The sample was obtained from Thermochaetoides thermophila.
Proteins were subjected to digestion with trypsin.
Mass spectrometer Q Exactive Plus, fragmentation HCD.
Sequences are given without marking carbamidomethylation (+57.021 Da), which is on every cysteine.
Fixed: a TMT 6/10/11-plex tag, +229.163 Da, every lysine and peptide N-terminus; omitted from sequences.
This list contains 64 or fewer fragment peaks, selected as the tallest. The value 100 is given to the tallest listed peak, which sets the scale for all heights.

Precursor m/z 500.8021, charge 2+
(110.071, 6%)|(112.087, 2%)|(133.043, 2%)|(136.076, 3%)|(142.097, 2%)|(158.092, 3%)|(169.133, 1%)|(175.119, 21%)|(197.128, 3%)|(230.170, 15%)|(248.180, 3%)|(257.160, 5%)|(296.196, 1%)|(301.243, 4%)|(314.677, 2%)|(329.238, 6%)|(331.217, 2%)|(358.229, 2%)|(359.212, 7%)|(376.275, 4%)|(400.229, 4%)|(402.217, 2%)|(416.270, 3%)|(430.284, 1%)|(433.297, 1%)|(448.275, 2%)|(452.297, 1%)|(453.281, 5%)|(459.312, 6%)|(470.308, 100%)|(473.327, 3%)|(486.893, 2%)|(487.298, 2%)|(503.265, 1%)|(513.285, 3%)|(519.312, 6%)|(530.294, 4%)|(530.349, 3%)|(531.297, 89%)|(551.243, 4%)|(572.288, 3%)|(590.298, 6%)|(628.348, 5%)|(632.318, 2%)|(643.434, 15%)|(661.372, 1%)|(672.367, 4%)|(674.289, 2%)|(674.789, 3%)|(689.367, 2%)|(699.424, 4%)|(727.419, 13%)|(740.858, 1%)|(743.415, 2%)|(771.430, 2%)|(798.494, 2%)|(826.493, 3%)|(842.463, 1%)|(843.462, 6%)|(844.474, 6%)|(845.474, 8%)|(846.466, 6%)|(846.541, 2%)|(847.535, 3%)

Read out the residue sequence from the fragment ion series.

The precursor appears at m/z 500.8021 with charge 2+; its neutral mass is 999.590 Da.

y ions in order from the C-terminus, measured from water plus a proton (19.018):
y1 175.119: +156.101 = R
y ion 470.308: +295.189 = a gap, not read here
y ion 672.367: +202.059 = a gap that fits A + M, or D + S (order open)
The gap from the last y ion to the whole peptide (MH+) is 328.23, which corresponds to V with the terminal +229.16

We read the b series from the N-terminus, starting from a proton (1.007):
b1 329.238: +328.231 = V with the terminal +229.16
b2 416.270: +87.032 = S
b3 531.297: +115.027 = D
b4 628.348: +97.051 = P
b5 727.419: +99.071 = V
b6 826.493: +99.074 = V
Gap from the last b ion to MH+ - H2O: 156.09 = R

The sequence assigned to this spectrum is VSDPVVR, and its computed mass is 999.592 Da.

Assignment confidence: 0.99
Assignments:
immonium R-NH3: 112.087
y1-NH3: 158.092
PV-CO internal: 169.133
y1: 175.119
PV internal: 197.128
tag ion: 230.170
y2-NH3: 257.160
PVV internal: 296.196
a1: 301.243
b1: 329.238
b2: 416.270
y4-H2O: 452.297
y4-NH3: 453.281
y4: 470.308
b3-H2O: 513.285
b3: 531.297
b4: 628.348
y6: 672.367
a5: 699.424
b5: 727.419
a6: 798.494
b6: 826.493